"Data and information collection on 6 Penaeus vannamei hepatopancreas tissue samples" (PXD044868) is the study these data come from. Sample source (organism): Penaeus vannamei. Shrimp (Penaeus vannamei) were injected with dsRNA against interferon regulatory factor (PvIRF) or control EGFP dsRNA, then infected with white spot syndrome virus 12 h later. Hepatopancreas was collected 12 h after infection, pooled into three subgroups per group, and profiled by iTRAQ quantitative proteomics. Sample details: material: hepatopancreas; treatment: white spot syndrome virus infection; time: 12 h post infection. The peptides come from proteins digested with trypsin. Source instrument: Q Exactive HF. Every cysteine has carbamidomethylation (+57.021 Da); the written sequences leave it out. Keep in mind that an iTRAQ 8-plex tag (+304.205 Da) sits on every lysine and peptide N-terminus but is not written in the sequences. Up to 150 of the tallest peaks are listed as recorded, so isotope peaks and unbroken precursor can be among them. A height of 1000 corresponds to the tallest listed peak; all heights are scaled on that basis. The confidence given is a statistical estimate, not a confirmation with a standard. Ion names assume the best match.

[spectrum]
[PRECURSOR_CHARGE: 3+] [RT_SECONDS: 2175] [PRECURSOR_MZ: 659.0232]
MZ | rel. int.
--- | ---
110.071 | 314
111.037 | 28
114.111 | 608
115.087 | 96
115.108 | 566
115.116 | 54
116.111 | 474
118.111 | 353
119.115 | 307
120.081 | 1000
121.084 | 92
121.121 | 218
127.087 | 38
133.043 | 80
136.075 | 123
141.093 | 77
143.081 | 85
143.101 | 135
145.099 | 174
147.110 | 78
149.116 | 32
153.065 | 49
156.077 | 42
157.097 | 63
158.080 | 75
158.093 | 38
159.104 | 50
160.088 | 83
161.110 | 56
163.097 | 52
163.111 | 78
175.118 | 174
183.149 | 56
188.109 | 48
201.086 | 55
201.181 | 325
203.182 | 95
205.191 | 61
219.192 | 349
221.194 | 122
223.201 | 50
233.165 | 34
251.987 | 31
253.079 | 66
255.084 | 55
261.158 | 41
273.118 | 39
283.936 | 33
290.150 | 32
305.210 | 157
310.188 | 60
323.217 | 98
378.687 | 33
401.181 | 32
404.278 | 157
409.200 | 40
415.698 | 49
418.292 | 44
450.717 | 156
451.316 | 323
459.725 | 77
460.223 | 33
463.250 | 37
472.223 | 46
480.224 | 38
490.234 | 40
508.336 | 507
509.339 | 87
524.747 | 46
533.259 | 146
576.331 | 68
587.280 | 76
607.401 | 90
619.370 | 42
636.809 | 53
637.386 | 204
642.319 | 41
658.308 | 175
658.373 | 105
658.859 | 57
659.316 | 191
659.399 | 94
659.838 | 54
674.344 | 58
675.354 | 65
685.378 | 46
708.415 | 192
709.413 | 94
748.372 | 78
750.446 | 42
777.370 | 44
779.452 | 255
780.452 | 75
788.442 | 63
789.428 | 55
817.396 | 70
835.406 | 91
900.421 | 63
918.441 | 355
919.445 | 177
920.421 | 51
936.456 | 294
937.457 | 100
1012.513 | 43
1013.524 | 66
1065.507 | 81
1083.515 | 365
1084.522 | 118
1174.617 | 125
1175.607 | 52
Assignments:
451.32: y(1) +K
508.34: y(2) +G
637.39: y(3) +E
708.42: y(4) +A
779.45: y(5) +A
404.28: b(1) +V
576.33: b(3) +GD
748.37: b(5) +DG
835.41: b(6) +S
936.46: b(7) +T
1083.52: b(8) +F
619.37: y(3)-H2O
310.19: y(3)-H2O²⁺
817.40: b(6)-H2O
918.44: b(7)-H2O
1065.51: b(8)-H2O
305.21: cleaved tag
114.11: tag reporter
115.11: tag reporter
115.12: tag reporter
116.11: tag reporter
118.11: tag reporter
119.12: tag reporter
121.12: tag reporter
509.34: y(2) M+1
709.41: y(4) M+1
780.45: y(5) M+1
919.45: b(7)-H2O M+1
937.46: b(7) M+1
1084.52: b(8) M+1
Top hit: VGDDGSTFIAAEGK
P(correct): 0.99
Modifications: only the fixed ones
Elemental formula: C72[13C]14H139N21[15N]2O29
Monoisotopic mass: 1974.0519 Da
Intensity explained: 47%
Backbone bonds with an ion: 11 of 13
Protein match: Beta-1,3-glucan-binding protein (C7M84_006714, A0A3R7PKG4)
Residues: 2255-2268
Organism: Penaeus vannamei
Neutral mass: 1974.048 Da
Order not shown by the fragments: G2-D3, D4-G5